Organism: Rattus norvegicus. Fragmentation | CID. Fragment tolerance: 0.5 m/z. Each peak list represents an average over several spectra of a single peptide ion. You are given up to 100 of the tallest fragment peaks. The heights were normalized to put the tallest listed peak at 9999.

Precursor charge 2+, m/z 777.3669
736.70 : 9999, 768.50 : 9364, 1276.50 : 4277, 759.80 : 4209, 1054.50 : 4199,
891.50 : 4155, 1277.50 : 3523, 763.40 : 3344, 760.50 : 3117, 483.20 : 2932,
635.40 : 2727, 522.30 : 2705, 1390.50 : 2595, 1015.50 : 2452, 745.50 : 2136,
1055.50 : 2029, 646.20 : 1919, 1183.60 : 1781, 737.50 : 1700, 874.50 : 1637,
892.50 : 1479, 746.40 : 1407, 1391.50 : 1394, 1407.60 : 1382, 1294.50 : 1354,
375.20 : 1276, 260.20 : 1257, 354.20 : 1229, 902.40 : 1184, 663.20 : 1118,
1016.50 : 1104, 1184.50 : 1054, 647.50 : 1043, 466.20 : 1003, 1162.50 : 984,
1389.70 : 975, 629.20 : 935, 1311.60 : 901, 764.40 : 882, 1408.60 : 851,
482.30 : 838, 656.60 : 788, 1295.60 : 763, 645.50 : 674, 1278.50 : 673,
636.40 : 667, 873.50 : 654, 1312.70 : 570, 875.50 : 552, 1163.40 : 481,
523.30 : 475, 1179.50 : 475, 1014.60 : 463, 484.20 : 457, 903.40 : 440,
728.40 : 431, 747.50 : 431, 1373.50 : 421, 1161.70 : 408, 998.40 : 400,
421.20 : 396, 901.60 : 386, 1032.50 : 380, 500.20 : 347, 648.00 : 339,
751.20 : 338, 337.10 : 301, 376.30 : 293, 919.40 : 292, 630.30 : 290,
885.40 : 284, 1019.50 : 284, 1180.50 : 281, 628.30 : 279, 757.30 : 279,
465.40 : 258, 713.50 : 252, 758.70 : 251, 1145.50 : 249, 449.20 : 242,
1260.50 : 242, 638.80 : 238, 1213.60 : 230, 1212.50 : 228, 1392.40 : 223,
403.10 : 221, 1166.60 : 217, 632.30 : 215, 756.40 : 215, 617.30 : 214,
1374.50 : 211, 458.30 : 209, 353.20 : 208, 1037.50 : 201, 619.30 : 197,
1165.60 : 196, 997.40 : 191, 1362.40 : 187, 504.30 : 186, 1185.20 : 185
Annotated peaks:
y2 260.20
y3 375.20
y4 522.30
y5 635.40
y6 763.40
y7 891.50
y8 1054.50
y9 1183.60
y10 1311.60
y11^2 713.50
b4 500.20
b5 663.20
b7 919.40
b8 1032.50
b9 1179.50
b10 1294.50
b11 1407.60
y4-18 504.30
y5-18 617.30
y6-18 745.50
y7-18 873.50
y7-17 874.50
y8-17 1037.50
y9-18 1165.60
y9-17 1166.60
y10-18^2 647.50
b3-18 353.20
b3-17 354.20
b4-18 482.30
b4-17 483.20
b5-17 646.20
b7-17 902.40
b8-17 1015.50
b9-17 1162.50
b10-18 1276.50
b11-18 1389.70
precursor-18^2 768.50
y3 isotope 376.30
b4-17 isotope 484.20
y4 isotope 523.30
y5 isotope 636.40
y6 isotope 764.40
y7-17 isotope 875.50
y7 isotope 892.50
b7-17 isotope 903.40
b8-17 isotope 1016.50
y8 isotope 1055.50
b9-17 isotope 1163.40
b9 isotope 1180.50
y9 isotope 1184.50
b10-18 isotope 1277.50
b10 isotope 1295.60
y10 isotope 1312.70
b11 isotope 1408.60
Best candidate: QNQEYQQLM(ox)DIK
Conf.: firm
Mods: oxidation on M9
Formula: C65H104N18O24S
Theoretical neutral mass: 1552.7192 Da
From protein: Keratin, type I cytoskeletal 19 (Krt19, Q63279)
Location: 362-373
Residues whose order the peaks leave open: none